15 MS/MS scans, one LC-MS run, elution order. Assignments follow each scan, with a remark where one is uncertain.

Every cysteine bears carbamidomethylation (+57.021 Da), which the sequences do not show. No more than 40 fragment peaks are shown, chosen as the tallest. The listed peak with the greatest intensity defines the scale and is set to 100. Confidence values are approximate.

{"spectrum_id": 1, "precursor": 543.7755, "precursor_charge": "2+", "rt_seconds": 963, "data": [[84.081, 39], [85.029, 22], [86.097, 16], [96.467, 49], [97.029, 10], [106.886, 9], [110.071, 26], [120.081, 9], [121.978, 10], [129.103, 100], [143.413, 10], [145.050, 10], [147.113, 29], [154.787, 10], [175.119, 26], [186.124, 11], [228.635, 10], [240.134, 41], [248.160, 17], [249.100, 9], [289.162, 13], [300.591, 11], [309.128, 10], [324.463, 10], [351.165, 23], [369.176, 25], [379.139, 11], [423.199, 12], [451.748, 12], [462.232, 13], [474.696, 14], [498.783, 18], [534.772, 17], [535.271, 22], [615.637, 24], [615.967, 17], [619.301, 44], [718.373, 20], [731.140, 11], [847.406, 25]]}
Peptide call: (pyro)-QKEVDQQTK
Confidence: favoured, 80%
Neutral mass: 1085.536 Da
Ion assignments: 84.08: imm. K-NH3, 129.10: y_1-H2O, 147.11: y_1, 240.13: b_2, 248.16: y_2, 351.17: b_3-H2O, 369.18: b_3, 534.77: p-H2O^2+, 535.27: p-H2O^2+ M+1, 619.30: y_5, 718.37: y_6

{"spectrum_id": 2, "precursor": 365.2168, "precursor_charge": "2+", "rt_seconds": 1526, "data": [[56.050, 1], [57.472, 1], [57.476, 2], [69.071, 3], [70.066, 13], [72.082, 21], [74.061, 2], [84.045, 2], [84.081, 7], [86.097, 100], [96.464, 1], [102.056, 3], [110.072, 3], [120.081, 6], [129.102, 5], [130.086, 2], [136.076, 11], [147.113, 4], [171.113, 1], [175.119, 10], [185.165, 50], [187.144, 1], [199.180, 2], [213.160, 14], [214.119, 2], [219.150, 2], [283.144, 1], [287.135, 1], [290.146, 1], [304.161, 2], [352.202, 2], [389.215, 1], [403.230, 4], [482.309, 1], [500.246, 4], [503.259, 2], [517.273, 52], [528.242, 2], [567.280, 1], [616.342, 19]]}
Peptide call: IVNANAK
Confidence: favoured, 75%
Neutral mass: 728.419 Da
Ion assignments: 72.08: imm. V, 84.08: imm. K-NH3, 86.10: imm. L/I, 129.10: y_1-H2O, 130.09: y_1-NH3, 147.11: y_1, 185.17: a_2, 213.16: b_2, 214.12: int VN, 403.23: y_4, 500.25: y_5-NH3, 517.27: y_5, 616.34: y_6

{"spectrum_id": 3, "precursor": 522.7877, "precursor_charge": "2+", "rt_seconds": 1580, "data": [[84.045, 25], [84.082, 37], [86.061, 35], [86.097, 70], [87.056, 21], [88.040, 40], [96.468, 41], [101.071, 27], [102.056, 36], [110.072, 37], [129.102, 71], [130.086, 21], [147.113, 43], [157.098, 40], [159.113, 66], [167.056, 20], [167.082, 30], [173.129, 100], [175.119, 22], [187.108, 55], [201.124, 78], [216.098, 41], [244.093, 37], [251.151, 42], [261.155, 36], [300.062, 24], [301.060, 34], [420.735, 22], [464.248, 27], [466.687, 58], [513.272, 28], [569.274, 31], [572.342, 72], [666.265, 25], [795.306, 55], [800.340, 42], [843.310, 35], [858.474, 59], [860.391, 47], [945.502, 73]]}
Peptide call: VSGTQPTLNK
Confidence: probable, 85%
PTMs: none | Calculated mass: 1043.5611 Da | Error: -0.3 ppm | Protein's organism: Pristionchus pacificus | Neutral mass: 1043.561 Da | Residues whose order the peaks leave open: G3-Q5, P6-L8
Ion assignments: 84.05: imm. Q-NH3, 84.08: imm. K-NH3, 86.10: imm. L/I, 87.06: imm. N, 101.07: imm. Q, 129.10: y_1-H2O, 130.09: y_1-NH3, 147.11: y_1, 159.11: a_2, 187.11: b_2, 261.16: y_2, 420.74: y_8-H2O^2+, 464.25: y_9-H2O^2+, 572.34: y_5, 858.47: y_8, 945.50: y_9

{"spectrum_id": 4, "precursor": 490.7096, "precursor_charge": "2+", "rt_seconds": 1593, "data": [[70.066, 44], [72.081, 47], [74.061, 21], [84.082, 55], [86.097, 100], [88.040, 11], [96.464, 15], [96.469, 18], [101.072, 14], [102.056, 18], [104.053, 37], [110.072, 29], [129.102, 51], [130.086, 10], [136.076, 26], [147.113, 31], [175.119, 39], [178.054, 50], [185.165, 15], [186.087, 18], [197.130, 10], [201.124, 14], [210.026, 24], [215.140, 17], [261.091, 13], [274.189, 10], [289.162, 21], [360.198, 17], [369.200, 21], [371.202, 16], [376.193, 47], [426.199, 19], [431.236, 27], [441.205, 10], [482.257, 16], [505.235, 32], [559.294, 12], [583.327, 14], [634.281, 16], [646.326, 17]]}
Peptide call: none found
Neutral mass: 979.405 Da

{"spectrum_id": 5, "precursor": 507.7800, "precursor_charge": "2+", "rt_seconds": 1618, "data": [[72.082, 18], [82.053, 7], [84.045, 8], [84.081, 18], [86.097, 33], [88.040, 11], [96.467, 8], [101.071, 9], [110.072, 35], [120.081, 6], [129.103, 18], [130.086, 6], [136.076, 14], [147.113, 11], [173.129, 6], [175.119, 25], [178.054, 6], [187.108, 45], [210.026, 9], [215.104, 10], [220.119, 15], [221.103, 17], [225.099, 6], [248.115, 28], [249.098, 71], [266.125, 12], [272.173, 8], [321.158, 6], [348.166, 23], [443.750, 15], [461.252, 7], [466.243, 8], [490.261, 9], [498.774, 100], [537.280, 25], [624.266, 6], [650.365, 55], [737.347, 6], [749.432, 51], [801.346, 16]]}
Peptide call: QHVLAQYR
Confidence: probable, 95%
PTMs: none | Calculated mass: 1013.5407 Da | Error: +4.7 ppm | Protein's organism: Pristionchus pacificus | Neutral mass: 1013.545 Da | Residues whose order the peaks leave open: Q6-Y7
Ion assignments: 72.08: imm. V, 84.05: imm. Q-NH3, 86.10: imm. L/I, 101.07: a_1, 110.07: imm. H, 136.08: imm. Y, 175.12: y_1, 248.12: b_2-H2O, 249.10: b_2-NH3, 266.13: b_2, 321.16: y_2-NH3, 348.17: b_3-NH3, 443.75: y_7^2+, 461.25: b_4-NH3, 466.24: y_3, 498.77: p-H2O^2+, 537.28: y_4, 650.37: y_5, 749.43: y_6

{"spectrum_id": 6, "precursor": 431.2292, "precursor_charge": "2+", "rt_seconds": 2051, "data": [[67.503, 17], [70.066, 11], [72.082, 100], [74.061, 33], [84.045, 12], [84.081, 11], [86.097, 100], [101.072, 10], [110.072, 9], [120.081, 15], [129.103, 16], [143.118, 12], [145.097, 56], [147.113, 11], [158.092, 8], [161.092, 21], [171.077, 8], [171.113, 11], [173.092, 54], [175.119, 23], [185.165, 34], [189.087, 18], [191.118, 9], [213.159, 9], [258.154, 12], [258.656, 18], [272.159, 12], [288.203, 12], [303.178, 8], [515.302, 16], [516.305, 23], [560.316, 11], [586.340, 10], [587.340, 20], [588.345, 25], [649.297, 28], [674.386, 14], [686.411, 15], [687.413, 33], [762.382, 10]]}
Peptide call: none found
Neutral mass: 860.444 Da

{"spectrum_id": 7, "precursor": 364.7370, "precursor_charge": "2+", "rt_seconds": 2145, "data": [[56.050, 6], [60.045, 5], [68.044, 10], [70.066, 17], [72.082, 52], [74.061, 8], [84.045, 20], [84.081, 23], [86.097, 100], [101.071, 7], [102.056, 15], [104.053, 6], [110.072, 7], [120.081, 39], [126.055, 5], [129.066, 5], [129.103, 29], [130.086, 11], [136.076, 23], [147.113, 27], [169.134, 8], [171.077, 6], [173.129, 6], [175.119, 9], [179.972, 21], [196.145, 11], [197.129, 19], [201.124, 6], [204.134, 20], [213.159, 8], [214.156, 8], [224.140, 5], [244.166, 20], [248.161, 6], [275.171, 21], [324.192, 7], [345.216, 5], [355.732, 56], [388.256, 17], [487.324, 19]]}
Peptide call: QIVLAGK
Confidence: probable, 90%
PTMs: none | Calculated mass: 727.4592 Da | Error: +0.3 ppm | Protein's organism: Pristionchus pacificus | Neutral mass: 727.459 Da | Residues whose order the peaks leave open: Q1-I2
Ion assignments: 72.08: imm. V, 84.05: imm. Q-NH3, 84.08: imm. K-NH3, 86.10: imm. L/I, 101.07: a_1, 129.07: int AG, 129.10: y_1-H2O, 130.09: y_1-NH3, 147.11: y_1, 204.13: y_2, 213.16: int IV, 214.16: a_2, 224.14: b_2-H2O, 244.17: y_5^2+, 275.17: y_3, 324.19: b_3-NH3, 355.73: p-H2O^2+, 388.26: y_4, 487.32: y_5

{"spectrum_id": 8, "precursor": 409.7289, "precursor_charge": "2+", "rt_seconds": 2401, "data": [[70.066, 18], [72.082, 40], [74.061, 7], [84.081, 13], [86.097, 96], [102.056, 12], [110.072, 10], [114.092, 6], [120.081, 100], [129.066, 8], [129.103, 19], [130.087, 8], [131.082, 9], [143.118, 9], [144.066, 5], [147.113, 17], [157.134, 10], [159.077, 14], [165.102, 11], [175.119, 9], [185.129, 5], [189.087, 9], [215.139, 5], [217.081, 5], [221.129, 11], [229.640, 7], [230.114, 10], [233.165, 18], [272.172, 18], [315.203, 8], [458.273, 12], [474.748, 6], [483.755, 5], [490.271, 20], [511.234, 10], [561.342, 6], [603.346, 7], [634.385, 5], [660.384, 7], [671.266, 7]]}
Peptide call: SAAVFAPR
Confidence: favoured, 75%
Neutral mass: 817.443 Da
Ion assignments: 70.07: imm. P, 72.08: imm. V, 120.08: imm. F, 131.08: a_2, 159.08: b_2, 175.12: y_1, 230.11: b_3, 272.17: y_2, 660.38: y_6

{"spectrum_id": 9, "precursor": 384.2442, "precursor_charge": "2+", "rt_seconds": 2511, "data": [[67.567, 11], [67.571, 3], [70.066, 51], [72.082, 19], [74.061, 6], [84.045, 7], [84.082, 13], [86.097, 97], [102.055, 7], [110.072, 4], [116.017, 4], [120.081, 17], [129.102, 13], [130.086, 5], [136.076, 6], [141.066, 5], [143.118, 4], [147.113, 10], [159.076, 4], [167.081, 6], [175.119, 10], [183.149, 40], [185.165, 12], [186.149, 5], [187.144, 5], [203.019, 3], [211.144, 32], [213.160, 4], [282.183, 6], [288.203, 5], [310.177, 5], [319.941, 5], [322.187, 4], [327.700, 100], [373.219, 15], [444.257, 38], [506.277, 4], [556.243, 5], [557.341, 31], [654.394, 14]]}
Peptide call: LPIAPTR
Confidence: favoured, 80%
Neutral mass: 766.474 Da
Ion assignments: 70.07: imm. P, 74.06: imm. T, 86.10: imm. L/I, 175.12: y_1, 183.15: a_2, 211.14: b_2, 282.18: int PIA, 327.70: y_6^2+, 373.22: y_3, 444.26: y_4, 557.34: y_5, 654.39: y_6

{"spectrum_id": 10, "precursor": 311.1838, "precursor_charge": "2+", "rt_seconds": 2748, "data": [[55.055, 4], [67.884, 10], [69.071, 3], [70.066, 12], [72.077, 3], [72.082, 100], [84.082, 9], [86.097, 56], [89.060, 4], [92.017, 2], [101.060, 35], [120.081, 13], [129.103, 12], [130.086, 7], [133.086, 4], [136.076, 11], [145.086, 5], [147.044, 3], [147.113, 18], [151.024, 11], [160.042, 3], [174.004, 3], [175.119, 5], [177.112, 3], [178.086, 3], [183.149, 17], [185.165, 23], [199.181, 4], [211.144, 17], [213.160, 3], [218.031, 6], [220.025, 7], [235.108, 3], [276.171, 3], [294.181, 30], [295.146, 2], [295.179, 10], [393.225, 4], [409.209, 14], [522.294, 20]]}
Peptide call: unidentified
Neutral mass: 620.353 Da

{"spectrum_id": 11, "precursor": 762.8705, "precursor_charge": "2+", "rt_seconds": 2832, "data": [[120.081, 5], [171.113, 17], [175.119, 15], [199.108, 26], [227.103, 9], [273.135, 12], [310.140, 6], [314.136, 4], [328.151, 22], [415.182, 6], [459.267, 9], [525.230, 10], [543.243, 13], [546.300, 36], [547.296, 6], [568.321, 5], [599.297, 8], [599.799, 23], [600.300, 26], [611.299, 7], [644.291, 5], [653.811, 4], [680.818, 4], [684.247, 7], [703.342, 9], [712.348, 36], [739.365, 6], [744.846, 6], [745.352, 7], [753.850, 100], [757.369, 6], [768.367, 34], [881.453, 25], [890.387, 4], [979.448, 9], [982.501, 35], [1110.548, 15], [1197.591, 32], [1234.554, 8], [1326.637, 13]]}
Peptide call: no peptide assigned
Neutral mass: 1523.726 Da

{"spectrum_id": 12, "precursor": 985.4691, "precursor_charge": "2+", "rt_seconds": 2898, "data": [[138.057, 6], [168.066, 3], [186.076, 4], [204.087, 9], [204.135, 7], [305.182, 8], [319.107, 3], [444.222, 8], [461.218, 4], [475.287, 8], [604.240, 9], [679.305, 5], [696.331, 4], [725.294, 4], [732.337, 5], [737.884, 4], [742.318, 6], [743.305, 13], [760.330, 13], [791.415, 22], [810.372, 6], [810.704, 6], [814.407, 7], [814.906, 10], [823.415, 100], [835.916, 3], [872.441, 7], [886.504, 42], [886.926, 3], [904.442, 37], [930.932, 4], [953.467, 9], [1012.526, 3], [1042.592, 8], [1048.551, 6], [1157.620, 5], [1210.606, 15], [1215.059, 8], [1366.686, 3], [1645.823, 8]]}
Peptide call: not identified
Neutral mass: 1968.924 Da

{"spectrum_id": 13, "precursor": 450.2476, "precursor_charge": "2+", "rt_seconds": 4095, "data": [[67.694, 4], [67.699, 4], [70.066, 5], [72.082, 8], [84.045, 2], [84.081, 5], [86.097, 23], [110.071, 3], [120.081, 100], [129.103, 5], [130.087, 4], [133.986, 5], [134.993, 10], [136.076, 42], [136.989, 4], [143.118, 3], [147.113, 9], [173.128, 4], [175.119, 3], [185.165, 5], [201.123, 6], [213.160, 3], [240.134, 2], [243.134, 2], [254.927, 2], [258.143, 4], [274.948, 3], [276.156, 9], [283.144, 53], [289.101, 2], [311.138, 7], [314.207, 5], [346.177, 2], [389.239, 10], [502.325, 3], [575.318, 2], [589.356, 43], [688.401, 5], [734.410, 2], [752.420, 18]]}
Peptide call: FYSILEK
Confidence: probable, 95%
PTMs: none | Calculated mass: 898.4800 Da | Error: +0.7 ppm | Neutral mass: 898.481 Da | Residues whose order the peaks leave open: none
Ion assignments: 84.05: imm. E-H2O, 84.08: imm. K-NH3, 86.10: imm. L/I, 120.08: imm. F, 129.10: y_1-H2O, 130.09: y_1-NH3, 136.08: imm. Y, 147.11: y_1, 173.13: int SI-CO, 201.12: int SI, 243.13: int LE, 258.14: y_2-H2O, 276.16: y_2, 283.14: a_2, 311.14: b_2, 314.21: int SIL, 389.24: y_3, 502.33: y_4, 589.36: y_5, 734.41: y_6-H2O, 752.42: y_6

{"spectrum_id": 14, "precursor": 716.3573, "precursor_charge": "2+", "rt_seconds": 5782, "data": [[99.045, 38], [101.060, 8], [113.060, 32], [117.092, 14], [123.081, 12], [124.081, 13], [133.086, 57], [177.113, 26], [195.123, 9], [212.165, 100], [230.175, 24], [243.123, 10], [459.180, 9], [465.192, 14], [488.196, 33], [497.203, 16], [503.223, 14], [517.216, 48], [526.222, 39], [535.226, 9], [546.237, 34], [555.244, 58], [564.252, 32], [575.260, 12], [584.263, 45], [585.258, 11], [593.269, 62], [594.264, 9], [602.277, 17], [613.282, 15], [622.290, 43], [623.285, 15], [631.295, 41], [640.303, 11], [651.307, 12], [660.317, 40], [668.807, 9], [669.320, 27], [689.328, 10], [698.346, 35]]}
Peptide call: unidentified
Neutral mass: 1430.700 Da

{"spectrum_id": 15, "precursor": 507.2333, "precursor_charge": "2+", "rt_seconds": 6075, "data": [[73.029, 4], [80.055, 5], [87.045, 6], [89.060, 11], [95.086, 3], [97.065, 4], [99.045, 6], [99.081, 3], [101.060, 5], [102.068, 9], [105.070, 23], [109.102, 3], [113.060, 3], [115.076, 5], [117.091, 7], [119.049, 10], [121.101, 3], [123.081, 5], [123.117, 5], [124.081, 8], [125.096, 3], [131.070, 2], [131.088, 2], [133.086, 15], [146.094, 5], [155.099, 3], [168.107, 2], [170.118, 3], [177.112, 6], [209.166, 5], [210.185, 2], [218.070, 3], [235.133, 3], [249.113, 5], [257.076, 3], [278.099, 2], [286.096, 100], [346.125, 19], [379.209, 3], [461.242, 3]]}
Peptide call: no reliable match
Neutral mass: 1012.452 Da

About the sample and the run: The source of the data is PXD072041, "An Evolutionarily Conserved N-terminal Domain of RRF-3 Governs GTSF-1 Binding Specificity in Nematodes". Species listed for the study: Caenorhabditis briggsae and Pristionchus pacificus. Gravid adult lysate immunoprecipitation; short SDS-PAGE run, in-gel trypsin digestion, StageTip desalting; nano-LC C18 94 min gradient on Q Exactive Plus, top 10 data-dependent acquisition, label-free quantification with MaxQuant. Experimental condition: material: whole animals (gravid adults); genotype: wild type; treatment: IgG control (rabbit IgG); time: adult; extract: immunoprecipitation. Cleavage enzyme: trypsin. Acquisition: HCD on Q Exactive Plus.